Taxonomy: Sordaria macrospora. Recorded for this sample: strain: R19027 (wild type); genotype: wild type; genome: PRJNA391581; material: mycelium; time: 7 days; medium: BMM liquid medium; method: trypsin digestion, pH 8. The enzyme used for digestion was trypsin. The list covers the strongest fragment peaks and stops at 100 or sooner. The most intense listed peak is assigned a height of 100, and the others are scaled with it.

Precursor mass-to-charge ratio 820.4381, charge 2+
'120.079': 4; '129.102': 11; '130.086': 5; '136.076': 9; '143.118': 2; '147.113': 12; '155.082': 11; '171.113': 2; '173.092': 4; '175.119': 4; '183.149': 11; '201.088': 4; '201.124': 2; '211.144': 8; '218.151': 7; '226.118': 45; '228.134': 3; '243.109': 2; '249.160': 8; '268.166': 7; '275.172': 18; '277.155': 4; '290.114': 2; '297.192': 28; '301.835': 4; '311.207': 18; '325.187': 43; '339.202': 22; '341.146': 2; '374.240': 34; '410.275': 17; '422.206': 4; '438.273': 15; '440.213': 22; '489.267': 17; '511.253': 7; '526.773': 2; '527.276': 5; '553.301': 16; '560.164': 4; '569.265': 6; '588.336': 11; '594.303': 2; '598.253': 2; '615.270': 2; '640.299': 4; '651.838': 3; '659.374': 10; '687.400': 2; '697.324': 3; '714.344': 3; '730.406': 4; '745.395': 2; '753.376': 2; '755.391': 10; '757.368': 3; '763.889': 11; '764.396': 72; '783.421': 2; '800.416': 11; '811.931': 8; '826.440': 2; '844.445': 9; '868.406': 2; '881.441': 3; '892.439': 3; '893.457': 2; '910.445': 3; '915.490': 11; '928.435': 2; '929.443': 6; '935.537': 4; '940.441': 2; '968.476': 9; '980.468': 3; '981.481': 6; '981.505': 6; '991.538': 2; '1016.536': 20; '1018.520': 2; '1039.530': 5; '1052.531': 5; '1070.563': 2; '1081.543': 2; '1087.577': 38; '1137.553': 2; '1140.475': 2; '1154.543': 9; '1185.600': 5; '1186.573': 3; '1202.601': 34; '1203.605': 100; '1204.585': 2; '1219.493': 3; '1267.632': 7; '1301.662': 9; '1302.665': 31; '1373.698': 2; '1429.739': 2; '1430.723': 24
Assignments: PGA internal (226.118), PGAV internal (325.187), y12 (1087.577), y4 (374.240), y13 (1202.601), PGAVN[+0.9840] internal (440.213), b4 (339.202), y11 (1016.536), y3 (275.172), a4 (311.207), a5 (410.275), y5 (489.267), b6 (553.301), b5 (438.273), y1 (147.113), y17²⁺ (763.889), y6 (588.336), y10 (915.490), y1-H2O (129.102), a2 (183.149), y17-NH3²⁺ (755.391), y7 (659.374), y9 (844.445), y14 (1301.662), precursor-NH3²⁺ (811.931), b2 (211.144), PGAVN[+0.9840]A internal (511.253), b3 (268.166), y2 (218.151), b11 (981.505), b12 (1052.531), y1-NH3 (130.086), y8 (730.406), GAV internal (228.134), y9-H2O (826.440), y2-NH3 (201.124), y16 (1429.739)
Assignment: IPGAVN[+0.9840]ATANAAVDVGAK
Reliability: 99%
Chemical formula: C70H118N20O25 | Calculated monoisotopic mass: 1638.8577 Da | Cleavages seen: 17 of 17 | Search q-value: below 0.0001 | Source protein: Uncharacterized protein (SMACR_06292, A0A8S8ZWH9) | Measured neutral mass: 1638.862 Da | Order not shown by the fragments: none